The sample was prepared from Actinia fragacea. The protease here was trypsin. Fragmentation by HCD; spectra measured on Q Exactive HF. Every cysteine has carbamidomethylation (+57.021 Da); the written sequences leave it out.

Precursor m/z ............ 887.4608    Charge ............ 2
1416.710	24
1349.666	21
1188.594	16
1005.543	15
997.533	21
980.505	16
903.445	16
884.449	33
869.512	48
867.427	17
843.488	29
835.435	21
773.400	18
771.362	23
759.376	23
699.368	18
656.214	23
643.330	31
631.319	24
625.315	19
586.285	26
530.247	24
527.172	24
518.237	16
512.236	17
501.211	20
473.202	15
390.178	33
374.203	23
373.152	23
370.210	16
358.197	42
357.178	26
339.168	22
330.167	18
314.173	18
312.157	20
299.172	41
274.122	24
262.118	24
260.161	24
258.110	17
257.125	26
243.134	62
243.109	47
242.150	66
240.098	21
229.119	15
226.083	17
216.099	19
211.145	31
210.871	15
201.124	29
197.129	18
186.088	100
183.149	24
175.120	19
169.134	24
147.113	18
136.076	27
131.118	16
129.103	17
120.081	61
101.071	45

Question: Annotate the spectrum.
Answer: {"y(2)": 260.161, "y(3)": 374.203, "b(2)": 186.088, "b(3)": 299.172, "b(7)": 771.362, "b(8)": 884.449, "b(9)": 997.533, "y(2)-18": 242.150, "y(2)-17": 243.134, "y(3)-17": 357.178, "b(8)-17": 867.427, "b(9)-17": 980.505, "internal-IQQ": 370.210, "internal-QFN": 390.178, "internal-SQEQ": 473.202, "internal-QQFN": 518.237, "immonium Q": 101.071, "immonium F": 120.081}

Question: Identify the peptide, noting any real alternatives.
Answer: GQLSQEQIIQQFNQL (99%)

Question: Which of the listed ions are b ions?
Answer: b2, b3, b7, b8 and b9.

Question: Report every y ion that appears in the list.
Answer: y2 and y3.

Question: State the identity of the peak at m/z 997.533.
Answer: The signal at m/z 997.533 is annotated b(9): the first 9 residues (GQLSQEQII), charge 1+.